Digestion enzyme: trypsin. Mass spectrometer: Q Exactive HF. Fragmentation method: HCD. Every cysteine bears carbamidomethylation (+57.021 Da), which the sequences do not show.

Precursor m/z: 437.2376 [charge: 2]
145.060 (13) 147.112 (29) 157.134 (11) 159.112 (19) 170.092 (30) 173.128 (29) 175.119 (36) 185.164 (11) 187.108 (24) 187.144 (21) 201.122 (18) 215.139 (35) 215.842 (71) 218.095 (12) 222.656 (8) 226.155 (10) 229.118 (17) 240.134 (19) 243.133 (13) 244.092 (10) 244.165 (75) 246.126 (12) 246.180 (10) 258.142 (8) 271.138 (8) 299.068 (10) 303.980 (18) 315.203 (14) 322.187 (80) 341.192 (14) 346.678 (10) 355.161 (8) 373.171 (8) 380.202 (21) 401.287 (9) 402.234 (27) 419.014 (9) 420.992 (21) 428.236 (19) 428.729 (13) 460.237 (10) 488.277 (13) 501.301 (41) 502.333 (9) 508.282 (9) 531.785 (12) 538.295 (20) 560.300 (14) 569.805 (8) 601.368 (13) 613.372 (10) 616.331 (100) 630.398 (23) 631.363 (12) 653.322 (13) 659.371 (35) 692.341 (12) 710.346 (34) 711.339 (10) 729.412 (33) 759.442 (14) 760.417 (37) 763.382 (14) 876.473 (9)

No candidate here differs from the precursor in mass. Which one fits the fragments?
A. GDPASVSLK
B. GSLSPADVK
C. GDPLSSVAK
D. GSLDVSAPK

D; GSLDVSAPK.

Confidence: 99%
Fragment annotation: y6+ (616.331) | y2+ (244.165) | y5+ (501.301) | y7+ (729.412) | y1+ (147.112) | y4+ (402.234) | b3-H2O+ (240.134) | y3+ (315.203) | b2+ (145.060) | y2-H2O+ (226.155) | b3+ (258.142) | b4+ (373.171) | b4-H2O+ (355.161)